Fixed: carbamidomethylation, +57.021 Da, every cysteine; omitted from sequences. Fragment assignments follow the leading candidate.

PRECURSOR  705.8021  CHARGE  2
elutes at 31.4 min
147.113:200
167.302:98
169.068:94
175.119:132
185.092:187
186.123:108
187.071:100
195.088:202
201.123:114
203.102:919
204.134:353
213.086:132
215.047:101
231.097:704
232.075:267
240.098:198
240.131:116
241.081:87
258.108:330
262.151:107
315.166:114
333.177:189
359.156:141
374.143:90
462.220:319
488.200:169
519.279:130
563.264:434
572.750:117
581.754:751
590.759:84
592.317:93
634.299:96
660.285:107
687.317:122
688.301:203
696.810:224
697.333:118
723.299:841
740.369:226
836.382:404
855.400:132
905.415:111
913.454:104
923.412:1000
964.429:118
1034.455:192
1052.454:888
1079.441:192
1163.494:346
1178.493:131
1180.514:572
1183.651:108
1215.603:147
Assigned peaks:
147.11,y1
204.13,y2
333.18,y3
462.22,y4
563.26,y5
723.30,y6
836.38,y7
923.41,y8
1052.45,y9
1180.51,y10
590.76,y10^2+
231.10,b2
359.16,b3
488.20,b4
186.12,y2-H2O
315.17,y3-H2O
1034.46,y9-H2O
1163.49,y10-NH3
581.75,y10-H2O^2+
213.09,b2-H2O
203.10,a2
187.07,int(EG)
201.12,int(SL)
240.10,int(EQ-H2O)
258.11,int(EQ)
Candidate sequences:
1) TEQESLCTEEGK, very strong
Theoretical neutral mass: 1409.5980 Da; Observed mass: 1409.590 Da

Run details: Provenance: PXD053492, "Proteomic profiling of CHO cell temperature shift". This sample is of Cricetulus griseus origin. Conditions of this sample: strain: CHO-K1 (monoclonal antibody producing); material: cells; medium: SFM-II; treatment: temperature shift to 31 °C. Protein digestion was performed with trypsin. Instrument: Orbitrap Eclipse (fragmentation by HCD).